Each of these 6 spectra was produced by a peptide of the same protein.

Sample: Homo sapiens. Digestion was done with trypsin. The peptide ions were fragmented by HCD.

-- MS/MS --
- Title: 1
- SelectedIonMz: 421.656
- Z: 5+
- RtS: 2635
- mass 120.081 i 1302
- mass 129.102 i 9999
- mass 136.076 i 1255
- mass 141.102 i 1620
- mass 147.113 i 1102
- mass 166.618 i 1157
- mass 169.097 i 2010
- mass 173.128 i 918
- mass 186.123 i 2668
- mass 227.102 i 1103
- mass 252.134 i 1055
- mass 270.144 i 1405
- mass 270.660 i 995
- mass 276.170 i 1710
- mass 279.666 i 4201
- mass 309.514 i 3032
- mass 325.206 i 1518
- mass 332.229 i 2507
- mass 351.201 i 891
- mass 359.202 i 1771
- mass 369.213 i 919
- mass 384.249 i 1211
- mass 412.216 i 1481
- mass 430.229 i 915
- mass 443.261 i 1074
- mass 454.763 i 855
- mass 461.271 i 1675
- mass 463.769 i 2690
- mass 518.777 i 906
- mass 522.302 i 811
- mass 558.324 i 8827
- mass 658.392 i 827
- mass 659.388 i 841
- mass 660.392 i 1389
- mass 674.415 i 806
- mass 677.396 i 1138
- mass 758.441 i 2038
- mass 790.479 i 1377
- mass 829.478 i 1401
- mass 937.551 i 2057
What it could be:
  GKTKYVIFKIPATVPEGKK | very high
Explained peaks: y1-H2O = 129.10, y5 = 558.32, y5 2+ = 279.67, y9 3+ = 309.51, y9 2+ = 463.77, b2 = 186.12, y3 = 332.23, b8 = 937.55, y7 = 758.44, b2-NH3 = 169.10, int FK = 276.17, y4 = 461.27, int PEGK = 412.22, b3-NH3 = 270.14, y8 = 829.48, b7 = 790.48, imm(F) = 120.08, imm(Y) = 136.08, y3 2+ = 166.62, b6 = 677.40, int PE = 227.10, y1 = 147.11, y4-H2O = 443.26, y5-H2O 2+ = 270.66, int PATV = 369.21, y9-H2O 2+ = 454.76, b6-H2O = 659.39

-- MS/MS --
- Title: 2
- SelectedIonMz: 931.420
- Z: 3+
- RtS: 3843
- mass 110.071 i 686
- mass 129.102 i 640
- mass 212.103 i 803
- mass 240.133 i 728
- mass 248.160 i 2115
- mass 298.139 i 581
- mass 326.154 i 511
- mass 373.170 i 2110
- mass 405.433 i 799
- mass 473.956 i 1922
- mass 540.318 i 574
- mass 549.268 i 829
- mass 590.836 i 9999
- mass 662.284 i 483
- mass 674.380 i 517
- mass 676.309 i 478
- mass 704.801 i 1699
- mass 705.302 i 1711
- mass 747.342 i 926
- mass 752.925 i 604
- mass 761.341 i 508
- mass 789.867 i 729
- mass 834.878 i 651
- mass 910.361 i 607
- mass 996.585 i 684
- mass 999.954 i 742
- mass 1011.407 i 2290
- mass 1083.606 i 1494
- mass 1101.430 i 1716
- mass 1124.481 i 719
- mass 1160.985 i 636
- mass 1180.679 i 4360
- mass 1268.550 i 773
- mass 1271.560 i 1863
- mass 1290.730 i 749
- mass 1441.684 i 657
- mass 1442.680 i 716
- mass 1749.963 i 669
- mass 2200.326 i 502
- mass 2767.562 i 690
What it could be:
  ASVDVDMHMDLHGLFITDMDWDTK | very high
Explained peaks: y8 = 1011.41, y2 = 248.16, b4 = 373.17, y10 = 1271.56, b10 = 1101.43, b13 2+ 13C = 705.30, b13 2+ = 704.80, y4 = 549.27, y13 2+ = 789.87, b3-H2O = 240.13, y9 = 1124.48, imm(H) = 110.07, b15 2+ = 834.88, y1-H2O = 129.10, y7 = 910.36, b14 2+ = 761.34

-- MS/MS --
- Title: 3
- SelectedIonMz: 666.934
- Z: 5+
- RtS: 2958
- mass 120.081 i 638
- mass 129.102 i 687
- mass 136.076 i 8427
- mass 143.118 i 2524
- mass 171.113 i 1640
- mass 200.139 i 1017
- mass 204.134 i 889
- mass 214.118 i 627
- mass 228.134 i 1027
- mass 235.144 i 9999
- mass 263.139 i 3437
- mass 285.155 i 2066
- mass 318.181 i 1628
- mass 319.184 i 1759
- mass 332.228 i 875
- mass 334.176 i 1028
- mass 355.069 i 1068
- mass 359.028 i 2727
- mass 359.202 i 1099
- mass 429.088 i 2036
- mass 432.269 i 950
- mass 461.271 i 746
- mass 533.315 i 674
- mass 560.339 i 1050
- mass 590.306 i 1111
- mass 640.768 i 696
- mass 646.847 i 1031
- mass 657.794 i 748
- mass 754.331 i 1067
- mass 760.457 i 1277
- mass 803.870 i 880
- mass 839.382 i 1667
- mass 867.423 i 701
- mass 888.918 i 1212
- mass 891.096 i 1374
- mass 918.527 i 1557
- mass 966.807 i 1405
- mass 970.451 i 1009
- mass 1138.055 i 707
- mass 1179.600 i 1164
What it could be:
  YVAVNLATSHPHYDEAGNVLNM[Oxidation]GTSIVEKGK | very high
Explained peaks: a2 = 235.14, imm(Y) = 136.08, b2 = 263.14, int VA-CO = 143.12, int AVN = 285.16, int VA = 171.11, y9 = 918.53, y27 3+ = 966.81, y25 3+ = 891.10, y7 = 760.46, y11 = 1179.60, y11 2+ = 590.31, y5 = 560.34, y12 2+ = 646.85, b3 = 334.18, int NL = 228.13, int NL-CO = 200.14, b18 2+ = 970.45, y2 = 204.13, y3 = 332.23, y4 = 461.27, y21 2+ = 1138.06, y24 3+ = 867.42, y1-H2O = 129.10, int VN = 214.12

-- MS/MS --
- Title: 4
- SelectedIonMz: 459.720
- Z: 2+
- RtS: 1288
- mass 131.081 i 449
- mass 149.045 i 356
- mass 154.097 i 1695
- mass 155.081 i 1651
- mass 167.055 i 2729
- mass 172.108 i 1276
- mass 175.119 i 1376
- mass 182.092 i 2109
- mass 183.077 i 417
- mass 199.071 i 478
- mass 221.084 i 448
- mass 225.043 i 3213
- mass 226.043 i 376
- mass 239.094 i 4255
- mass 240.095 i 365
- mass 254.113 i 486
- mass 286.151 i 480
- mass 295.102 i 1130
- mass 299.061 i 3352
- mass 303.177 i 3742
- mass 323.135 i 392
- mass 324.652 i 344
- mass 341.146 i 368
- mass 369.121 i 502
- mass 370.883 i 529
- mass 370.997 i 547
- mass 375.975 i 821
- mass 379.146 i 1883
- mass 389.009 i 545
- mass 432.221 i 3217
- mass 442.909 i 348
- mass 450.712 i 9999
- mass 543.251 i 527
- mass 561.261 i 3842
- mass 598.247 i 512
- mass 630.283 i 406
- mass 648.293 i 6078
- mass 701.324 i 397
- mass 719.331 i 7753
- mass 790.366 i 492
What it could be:
  QAASEEQR | high
Explained peaks: prec-H2O 2+ = 450.71, y6 = 719.33, y5 = 648.29, y4 = 561.26, y2 = 303.18, y3 = 432.22, b2-H2O = 182.09, y1 = 175.12, a2 = 172.11, y4-H2O = 543.25, b6-H2O = 598.25, y7 = 790.37, b3-NH3 = 254.11, y2-NH3 = 286.15, b2-NH3 = 183.08, y5-H2O = 630.28, y6-H2O = 701.32, b4-NH3 = 341.15, y5 2+ = 324.65

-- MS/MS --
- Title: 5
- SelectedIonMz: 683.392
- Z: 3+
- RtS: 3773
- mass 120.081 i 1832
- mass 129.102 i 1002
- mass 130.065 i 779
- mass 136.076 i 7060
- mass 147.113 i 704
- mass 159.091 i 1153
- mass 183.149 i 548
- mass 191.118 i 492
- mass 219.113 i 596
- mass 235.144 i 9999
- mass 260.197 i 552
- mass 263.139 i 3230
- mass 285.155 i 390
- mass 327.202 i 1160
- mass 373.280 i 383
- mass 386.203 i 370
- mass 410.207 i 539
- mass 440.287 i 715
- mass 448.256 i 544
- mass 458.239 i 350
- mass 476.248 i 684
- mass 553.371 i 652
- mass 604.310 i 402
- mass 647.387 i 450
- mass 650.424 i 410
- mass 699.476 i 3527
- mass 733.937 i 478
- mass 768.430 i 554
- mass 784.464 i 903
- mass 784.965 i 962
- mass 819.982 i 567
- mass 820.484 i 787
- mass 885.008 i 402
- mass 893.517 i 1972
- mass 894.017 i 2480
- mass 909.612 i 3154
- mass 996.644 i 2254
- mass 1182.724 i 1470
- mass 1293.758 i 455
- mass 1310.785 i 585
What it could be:
  YVFATGVQWSPIPTKIIK | very high
Explained peaks: a2 = 235.14, imm(Y) = 136.08, y6 = 699.48, b2 = 263.14, y8 = 909.61, y16 2+ 13C = 894.02, y9 = 996.64, y16 2+ = 893.52, imm(F) = 120.08, y10 = 1182.72, int PTK = 327.20, imm(W) = 159.09, y1-H2O = 129.10, y14 2+ 13C = 784.97, y14 2+ = 784.46, y15 2+ 13C = 820.48, int IPTK = 440.29, y1 = 147.11, int PTKII = 553.37, int FA = 219.11, y11 = 1310.79, y15 2+ = 819.98, y2 = 260.20, b3 = 410.21, int FA-CO = 191.12, y13 2+ = 733.94, y11-NH3 = 1293.76, y11-NH3 2+ = 647.39, int PIPTKI = 650.42, y16-NH3 2+ = 885.01, int GVQ = 285.16, y3 = 373.28, int TGVQ = 386.20

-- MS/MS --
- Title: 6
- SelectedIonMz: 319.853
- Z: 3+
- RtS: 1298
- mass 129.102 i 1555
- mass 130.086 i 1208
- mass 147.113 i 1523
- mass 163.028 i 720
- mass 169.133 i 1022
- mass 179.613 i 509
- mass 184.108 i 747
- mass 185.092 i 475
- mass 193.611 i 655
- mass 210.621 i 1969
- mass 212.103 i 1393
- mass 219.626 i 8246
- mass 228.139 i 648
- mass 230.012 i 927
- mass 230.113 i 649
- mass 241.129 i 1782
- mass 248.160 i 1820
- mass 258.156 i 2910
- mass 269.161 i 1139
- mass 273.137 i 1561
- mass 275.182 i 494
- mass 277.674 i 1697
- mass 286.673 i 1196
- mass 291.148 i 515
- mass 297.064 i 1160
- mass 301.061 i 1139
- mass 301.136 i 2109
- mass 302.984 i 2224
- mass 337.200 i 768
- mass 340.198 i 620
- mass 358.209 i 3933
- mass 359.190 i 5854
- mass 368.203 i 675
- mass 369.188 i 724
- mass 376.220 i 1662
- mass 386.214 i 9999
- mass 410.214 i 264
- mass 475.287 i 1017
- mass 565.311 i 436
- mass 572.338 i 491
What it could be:
  TRQPVQTK | very high
Explained peaks: b3 = 386.21, y3-NH3 = 359.19, y3-H2O = 358.21, b2 = 258.16, y2 = 248.16, b2-NH3 = 241.13, y3 = 376.22, y1-H2O = 129.10, y1 = 147.11, int QT-H2O = 212.10, y1-NH3 = 130.09, y5 2+ = 286.67, y4 = 475.29, b3-NH3 = 369.19, b3-H2O = 368.20, b3 2+ = 193.61, int QT = 230.11, y5 = 572.34, b5-NH3 = 565.31

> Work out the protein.
Beta,beta-carotene 15,15'-dioxygenase (BCO1, Q9HAY6).

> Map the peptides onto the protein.
YVAVNLATSHPHYDEAGNVLNMGTSIVEKGK (163-193), GKTKYVIFKIPATVPEGKK (192-210), TRQPVQTK (291-298), YVFATGVQWSPIPTKIIK (420-437), ASVDVDMHMDLHGLFITDMDWDTK (503-526), QAASEEQR (528-535).

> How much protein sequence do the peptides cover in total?
The coverage comes to 106 of 547 residues, or 19%.